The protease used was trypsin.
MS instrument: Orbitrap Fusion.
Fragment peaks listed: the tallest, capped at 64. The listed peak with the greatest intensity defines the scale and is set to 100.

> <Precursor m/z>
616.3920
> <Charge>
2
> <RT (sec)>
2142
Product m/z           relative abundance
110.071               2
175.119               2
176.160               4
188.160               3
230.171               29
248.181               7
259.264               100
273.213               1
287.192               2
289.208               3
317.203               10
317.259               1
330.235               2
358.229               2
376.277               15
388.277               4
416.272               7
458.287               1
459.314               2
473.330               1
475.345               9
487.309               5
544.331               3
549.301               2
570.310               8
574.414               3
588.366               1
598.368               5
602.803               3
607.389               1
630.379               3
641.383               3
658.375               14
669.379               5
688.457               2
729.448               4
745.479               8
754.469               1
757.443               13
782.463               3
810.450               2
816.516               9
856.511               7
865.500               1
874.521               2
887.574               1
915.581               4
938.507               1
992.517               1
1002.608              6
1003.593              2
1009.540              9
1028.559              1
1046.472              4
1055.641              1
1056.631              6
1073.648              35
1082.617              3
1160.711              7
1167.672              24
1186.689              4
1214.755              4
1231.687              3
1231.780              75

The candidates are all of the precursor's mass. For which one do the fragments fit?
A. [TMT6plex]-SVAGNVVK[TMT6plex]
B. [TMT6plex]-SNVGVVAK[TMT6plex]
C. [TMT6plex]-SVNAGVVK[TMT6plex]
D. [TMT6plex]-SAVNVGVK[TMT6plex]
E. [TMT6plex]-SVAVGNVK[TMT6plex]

Option A: [TMT6plex]-SVAGNVVK[TMT6plex].

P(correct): 99%
Identified fragments: p (1231.780), intact tag (230.171), y1 (376.277), b5 (658.375), b6 (757.443), b1 (317.203), y6 (816.516), y2 (475.345), y5 (745.479), b7 (856.511), b2 (416.272), b3 (487.309), a2 (388.277), a6 (729.448), y7 (915.581), b4 (544.331), y3 (574.414), a1 (289.208), a5 (630.379), y4 (688.457), a3 (459.314), p-18(2+) (607.389)